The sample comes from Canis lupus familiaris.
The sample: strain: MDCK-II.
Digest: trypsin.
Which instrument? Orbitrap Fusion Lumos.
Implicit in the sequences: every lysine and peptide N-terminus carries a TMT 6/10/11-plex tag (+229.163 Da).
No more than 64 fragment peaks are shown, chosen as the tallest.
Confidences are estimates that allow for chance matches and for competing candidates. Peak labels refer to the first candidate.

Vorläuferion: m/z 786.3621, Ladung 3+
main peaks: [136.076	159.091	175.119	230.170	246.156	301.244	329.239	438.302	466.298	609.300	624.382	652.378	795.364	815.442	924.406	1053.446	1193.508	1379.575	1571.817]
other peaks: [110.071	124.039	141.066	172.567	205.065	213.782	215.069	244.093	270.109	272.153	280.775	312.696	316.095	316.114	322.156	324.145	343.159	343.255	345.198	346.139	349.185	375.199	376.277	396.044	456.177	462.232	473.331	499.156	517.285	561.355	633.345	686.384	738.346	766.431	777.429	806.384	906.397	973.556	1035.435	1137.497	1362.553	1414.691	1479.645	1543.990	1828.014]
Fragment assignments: [(175.119, "y1"), (246.156, "y2"), (375.199, "y3"), (462.232, "y4"), (609.300, "y5"), (738.346, "y6"), (795.364, "y7"), (924.406, "y8"), (1053.446, "y9"), (329.239, "b1"), (466.298, "b2"), (652.378, "b3"), (815.442, "b4"), (906.397, "y8-H2O"), (1035.435, "y9-H2O"), (1193.508, "y11-CH4SO"), (1379.575, "y13-CH4SO"), (301.244, "a1"), (438.302, "a2"), (624.382, "a3"), (205.065, "internal GM[Oxidation]"), (244.093, "internal GEG"), (316.114, "internal EEG"), (324.145, "internal HW"), (343.159, "internal VGEG"), (110.071, "H immonium"), (136.076, "Y immonium"), (159.091, "W immonium"), (230.170, "whole tag")]
Suggested sequence: VHWYVGEGM[Oxidation]EEGEFSEAR [99%]
Chemical formula: C101[13C]4H150N25[15N]O34S
Theoretical neutral mass: 2356.0633 Da
Error: +0.5 ppm
Intensity explained: 75%
Bond coverage: 13 of 17
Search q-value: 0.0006
Specificity: one end was not made by the enzyme
Order not shown by the fragments: V5-M9